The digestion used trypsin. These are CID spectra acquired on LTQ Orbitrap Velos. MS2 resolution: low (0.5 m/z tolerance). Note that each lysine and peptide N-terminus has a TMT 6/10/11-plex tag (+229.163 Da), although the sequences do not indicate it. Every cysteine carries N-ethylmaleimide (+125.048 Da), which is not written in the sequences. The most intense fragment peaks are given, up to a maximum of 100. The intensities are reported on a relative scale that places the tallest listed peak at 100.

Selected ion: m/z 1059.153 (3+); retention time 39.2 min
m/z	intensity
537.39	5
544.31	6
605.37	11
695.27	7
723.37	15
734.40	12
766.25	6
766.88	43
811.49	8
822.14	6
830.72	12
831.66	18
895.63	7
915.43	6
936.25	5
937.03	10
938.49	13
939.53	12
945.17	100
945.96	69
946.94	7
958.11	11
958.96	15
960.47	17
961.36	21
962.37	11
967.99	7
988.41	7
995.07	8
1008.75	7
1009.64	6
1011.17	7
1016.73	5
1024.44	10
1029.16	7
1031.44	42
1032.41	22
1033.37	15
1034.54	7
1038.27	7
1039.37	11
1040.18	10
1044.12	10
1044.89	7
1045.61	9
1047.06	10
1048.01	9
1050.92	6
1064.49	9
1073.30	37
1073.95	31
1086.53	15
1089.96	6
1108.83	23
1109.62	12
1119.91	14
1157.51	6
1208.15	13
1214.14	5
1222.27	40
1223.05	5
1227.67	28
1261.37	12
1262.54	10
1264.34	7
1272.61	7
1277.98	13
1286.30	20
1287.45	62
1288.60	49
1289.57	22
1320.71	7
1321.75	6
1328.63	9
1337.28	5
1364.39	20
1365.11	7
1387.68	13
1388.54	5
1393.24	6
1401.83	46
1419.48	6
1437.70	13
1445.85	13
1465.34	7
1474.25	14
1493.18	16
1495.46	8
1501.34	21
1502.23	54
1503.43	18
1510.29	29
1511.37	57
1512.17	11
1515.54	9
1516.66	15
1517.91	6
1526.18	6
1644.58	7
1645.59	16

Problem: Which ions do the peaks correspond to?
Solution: b3 (537.39); y5 (605.37); b4 (723.37); y6 (734.40); y13^2+ (766.25); y14^2+ (830.72); y15^2+ (895.63); b6 (938.49); y16^2+ (945.17); b14^2+ (958.11); y8 (960.47); y9 (1031.44); y9 iso1 (1032.41); b16^2+ (1073.30); b17^2+ (1108.83); y19^2+ (1119.91); y11 (1261.37); y11 iso1 (1262.54); b20^2+ (1286.30); b9 (1287.45); b9 iso1 (1288.60); b24^2+ (1501.34); b11 (1515.54); b12 (1644.58)

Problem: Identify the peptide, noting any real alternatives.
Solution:
1. GYSWSQFSDVEENRTEAPEETEAER [confident, 99%]